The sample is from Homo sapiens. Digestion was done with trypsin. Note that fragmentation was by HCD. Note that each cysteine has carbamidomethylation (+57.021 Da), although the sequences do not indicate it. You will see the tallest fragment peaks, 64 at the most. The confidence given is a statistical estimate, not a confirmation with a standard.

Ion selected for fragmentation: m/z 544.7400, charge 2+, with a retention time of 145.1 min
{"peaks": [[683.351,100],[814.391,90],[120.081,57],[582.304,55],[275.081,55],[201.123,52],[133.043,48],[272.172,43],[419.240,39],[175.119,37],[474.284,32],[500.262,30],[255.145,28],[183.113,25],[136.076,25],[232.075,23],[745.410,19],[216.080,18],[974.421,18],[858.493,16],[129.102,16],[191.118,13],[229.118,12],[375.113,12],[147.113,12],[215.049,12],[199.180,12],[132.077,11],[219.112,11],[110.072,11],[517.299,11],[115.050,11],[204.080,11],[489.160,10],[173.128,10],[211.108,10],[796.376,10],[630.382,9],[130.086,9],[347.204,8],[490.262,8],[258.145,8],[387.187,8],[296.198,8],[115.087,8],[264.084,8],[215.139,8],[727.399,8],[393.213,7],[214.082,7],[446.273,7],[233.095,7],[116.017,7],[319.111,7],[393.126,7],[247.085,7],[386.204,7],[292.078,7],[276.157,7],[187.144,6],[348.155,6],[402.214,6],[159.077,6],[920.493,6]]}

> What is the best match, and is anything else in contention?
* [Carbamyl]-ACMTYFPR 90%

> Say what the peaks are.
115.05 → b1
120.08 → immonium F
133.04 → immonium C(cam)
136.08 → immonium Y
175.12 → y1
233.10 → internal-MT
247.09 → a2
255.15 → y2-17
264.08 → internal-CM-28
272.17 → y2
275.08 → b2
292.08 → internal-CM
375.11 → internal-CMT-18
393.13 → internal-CMT
402.21 → y3-17
419.24 → y3
489.16 → b4-18
582.30 → y4
683.35 → y5
796.38 → y6-18
814.39 → y6
974.42 → y7

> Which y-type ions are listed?
y1, y2, y3, y4, y5, y6 and y7.

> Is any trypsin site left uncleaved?
Zero missed sites.

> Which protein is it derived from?
Proline-, glutamic acid- and leucine-rich protein 1 (PELP1, Q8IZL8), residues 201 to 208.